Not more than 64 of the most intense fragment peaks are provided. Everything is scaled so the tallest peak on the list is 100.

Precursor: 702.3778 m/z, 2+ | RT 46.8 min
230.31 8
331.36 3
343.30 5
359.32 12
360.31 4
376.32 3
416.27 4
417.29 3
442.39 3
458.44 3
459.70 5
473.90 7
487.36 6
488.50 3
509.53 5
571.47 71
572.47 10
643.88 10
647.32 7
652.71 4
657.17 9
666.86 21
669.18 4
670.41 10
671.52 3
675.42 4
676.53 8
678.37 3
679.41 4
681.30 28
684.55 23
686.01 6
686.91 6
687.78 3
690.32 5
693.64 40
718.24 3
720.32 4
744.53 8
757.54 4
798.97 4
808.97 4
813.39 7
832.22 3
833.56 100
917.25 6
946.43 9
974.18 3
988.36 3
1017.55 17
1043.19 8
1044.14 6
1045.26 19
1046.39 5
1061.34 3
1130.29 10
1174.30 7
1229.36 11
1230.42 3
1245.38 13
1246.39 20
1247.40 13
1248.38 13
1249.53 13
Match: [TMT6plex]-EGAC[Carbamidomethyl]ADIALVR
Confidence: 99%
Other candidates: none close
Modified residues: a TMT 6/10/11-plex tag on the N-terminus and carbamidomethylation on C4
Calculated monoisotopic mass: 1402.7441 Da
Intensity explained: 44%
Backbone bonds with an ion: 8 of 10
Source protein: Brain-specific serine protease 4 (PRSS22, Q9GZN4)
Organism: Homo sapiens
Residues whose order the peaks leave open: L9-R11
Fragment matches:
230.31 8 n/a
331.36 3 a1+
343.30 5 n/a
359.32 12 b1+
360.31 4 b1+ M+1
376.32 3 n/a
416.27 4 b2+
417.29 3 n/a
442.39 3 n/a
458.44 3 y4+
459.70 5 n/a
473.90 7 n/a
487.36 6 b3+
488.50 3 n/a
509.53 5 n/a
571.47 71 y5+
572.47 10 y5+ M+1
643.88 10 n/a
647.32 7 b4+
652.71 4 n/a
657.17 9 n/a
666.86 21 n/a
669.18 4 n/a
670.41 10 n/a
671.52 3 n/a
675.42 4 n/a
676.53 8 n/a
678.37 3 n/a
679.41 4 n/a
681.30 28 n/a
684.55 23 n/a
686.01 6 n/a
686.91 6 n/a
687.78 3 n/a
690.32 5 a5+
693.64 40 precursor-H2O++
718.24 3 b5+
720.32 4 n/a
744.53 8 n/a
757.54 4 y7+
798.97 4 n/a
808.97 4 n/a
813.39 7 n/a
832.22 3 n/a
833.56 100 b6+
917.25 6 n/a
946.43 9 b7+
974.18 3 n/a
988.36 3 n/a
1017.55 17 b8+
1043.19 8 n/a
1044.14 6 n/a
1045.26 19 n/a
1046.39 5 n/a
1061.34 3 n/a
1130.29 10 n/a
1174.30 7 n/a
1229.36 11 n/a
1230.42 3 n/a
1245.38 13 n/a
1246.39 20 n/a
1247.40 13 n/a
1248.38 13 n/a
1249.53 13 n/a

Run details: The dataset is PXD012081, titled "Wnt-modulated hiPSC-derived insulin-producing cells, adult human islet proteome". Sampled organism(s): Homo sapiens. Recorded for this sample: run type: fraction series; material: hiPSC-derived pancreatic endocrine cells and adult pancreatic islets (mixed in TMT pool); extract: basic pH reversed-phase peptide fraction. The sample was digested using trypsin. Recorded with CID fragmentation (instrument: Orbitrap Fusion). Fragment m/z values are accurate only to about 0.5.